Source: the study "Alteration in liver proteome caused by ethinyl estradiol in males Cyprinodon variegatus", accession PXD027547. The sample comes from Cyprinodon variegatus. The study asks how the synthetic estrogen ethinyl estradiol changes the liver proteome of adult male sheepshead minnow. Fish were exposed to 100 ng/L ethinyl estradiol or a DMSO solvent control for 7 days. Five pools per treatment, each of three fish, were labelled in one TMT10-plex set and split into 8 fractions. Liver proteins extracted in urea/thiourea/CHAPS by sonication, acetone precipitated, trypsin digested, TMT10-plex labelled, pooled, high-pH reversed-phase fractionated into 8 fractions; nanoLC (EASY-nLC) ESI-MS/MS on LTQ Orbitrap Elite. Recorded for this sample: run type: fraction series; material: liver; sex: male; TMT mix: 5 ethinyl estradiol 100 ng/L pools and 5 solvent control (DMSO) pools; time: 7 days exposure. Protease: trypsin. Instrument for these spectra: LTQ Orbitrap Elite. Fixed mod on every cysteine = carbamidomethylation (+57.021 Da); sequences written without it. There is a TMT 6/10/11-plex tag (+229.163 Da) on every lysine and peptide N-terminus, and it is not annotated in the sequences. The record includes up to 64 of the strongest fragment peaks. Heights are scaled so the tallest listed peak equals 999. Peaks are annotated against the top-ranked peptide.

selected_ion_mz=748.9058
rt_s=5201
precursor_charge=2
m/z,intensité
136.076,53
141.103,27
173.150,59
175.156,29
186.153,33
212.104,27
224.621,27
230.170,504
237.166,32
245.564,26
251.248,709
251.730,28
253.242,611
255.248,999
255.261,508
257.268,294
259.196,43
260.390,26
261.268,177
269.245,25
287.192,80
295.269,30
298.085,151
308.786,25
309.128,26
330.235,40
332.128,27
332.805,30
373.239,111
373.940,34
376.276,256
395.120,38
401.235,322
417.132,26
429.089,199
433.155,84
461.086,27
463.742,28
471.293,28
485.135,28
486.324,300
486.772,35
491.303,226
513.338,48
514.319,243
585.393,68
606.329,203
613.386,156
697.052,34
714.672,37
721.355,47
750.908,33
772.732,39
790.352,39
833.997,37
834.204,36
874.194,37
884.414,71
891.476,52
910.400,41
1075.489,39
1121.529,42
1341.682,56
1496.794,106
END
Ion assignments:
m/z 376.276: y1 +K
m/z 491.303: y2 +D
m/z 606.329: y3 +N(+0.98)
m/z 721.355: y4 +D
m/z 884.414: y5 +Y
m/z 287.192: b1 +G
m/z 401.235: b2 +N
m/z 514.319: b3 +I
m/z 613.386: b4 +V
m/z 891.476: b6 +YD
m/z 1121.529: b8 +N(+0.98)D
m/z 259.196: a1
m/z 373.239: a2
m/z 486.324: a3
m/z 585.393: a4
m/z 1496.794: prec
m/z 136.076: imm Y
m/z 230.170: intact tag
Peptide: GNIVYDN(+0.98)DK
ID confidence: 99%
Precursor mass error: +3.1 ppm
Matched intensity: 37%
Cleavages seen: 8 of 8
Protein's organism: Cyprinodon variegatus